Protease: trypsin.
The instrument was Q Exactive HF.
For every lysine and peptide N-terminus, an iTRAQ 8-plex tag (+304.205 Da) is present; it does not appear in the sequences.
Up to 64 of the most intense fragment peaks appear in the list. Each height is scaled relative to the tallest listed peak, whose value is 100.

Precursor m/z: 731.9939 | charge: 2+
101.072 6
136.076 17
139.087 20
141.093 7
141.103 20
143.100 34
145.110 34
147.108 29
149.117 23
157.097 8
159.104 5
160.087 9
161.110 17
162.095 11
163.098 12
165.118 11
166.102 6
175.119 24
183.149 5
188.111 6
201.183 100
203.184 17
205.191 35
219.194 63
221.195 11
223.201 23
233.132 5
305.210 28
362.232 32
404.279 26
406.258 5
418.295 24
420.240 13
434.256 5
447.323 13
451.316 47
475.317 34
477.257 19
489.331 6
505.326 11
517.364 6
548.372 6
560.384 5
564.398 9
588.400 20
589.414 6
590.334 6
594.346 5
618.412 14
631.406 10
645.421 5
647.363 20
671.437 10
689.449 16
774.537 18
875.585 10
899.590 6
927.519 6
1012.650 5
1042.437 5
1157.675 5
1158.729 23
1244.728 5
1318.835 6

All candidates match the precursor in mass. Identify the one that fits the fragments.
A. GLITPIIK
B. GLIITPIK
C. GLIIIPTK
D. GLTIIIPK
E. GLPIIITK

A, namely GLITPIIK. b and y ions matched: 9 for A, 7 for B, 5 for C, 6 for D and 3 for E.

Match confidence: firm
Fragment matches: 305.210 tag ion | 362.232 b1 | 447.323 a2 | 451.316 y1 | 475.317 b2 | 564.398 y2 | 588.400 b3 | 671.437 b4-H2O | 689.449 b4 | 774.537 y4 | 875.585 y5 | 899.590 b6